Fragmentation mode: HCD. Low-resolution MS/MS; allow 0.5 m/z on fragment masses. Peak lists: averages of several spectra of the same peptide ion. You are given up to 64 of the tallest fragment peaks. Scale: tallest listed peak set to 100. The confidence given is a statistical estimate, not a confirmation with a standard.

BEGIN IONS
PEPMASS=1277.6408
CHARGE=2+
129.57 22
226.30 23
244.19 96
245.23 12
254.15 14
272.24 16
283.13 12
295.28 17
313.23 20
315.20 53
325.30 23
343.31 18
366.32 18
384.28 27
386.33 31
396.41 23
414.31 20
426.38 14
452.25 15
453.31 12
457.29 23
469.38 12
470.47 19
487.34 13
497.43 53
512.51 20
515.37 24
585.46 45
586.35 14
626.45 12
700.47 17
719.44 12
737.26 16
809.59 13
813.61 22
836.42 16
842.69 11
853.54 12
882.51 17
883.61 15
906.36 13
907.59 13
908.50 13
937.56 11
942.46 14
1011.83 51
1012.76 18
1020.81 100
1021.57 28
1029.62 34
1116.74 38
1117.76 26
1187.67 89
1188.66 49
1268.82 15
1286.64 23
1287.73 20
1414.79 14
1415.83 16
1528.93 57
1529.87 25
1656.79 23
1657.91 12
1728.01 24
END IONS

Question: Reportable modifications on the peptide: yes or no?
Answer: No, none to report.

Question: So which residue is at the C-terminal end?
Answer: Lysine, K.

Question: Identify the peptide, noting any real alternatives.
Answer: GLTAATPNTAQNQVASSELDQAAAPK
Confidence: very high, 99%

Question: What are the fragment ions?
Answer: 226.30: y2-H2O, 244.19: y2 or a3, 254.15: b3-H2O, 272.24: b3, 315.20: y3, 325.30: b4-H2O, 343.31: b4, 386.33: y4, 396.41: b5-H2O, 414.31: b5, 457.29: y5, 487.34: a6, 497.43: b6-H2O, 515.37: b6, 585.46: y6, 586.35: y6 13C, 700.47: y7, 809.59: b9-H2O, 813.61: y8, 942.46: y9, 1020.81: y20²⁺, 1029.62: y10, 1116.74: y11, 1117.76: y11 13C, 1187.67: y12, 1188.66: y12 13C, 1286.64: y13, 1287.73: y13 13C, 1414.79: y14, 1528.93: y15, 1529.87: y15 13C, 1656.79: y16, 1657.91: y16 13C, 1728.01: y17

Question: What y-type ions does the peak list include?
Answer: y3, y4, y5, y6, y7, y8, y9, y10, y11, y12, y13, y14, y15, y16, y17 and y20.

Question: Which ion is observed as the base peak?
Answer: m/z 1020.81 is y20²⁺: the last 20 residues (PNTAQNQVASSELDQAAAPK), charge 2+.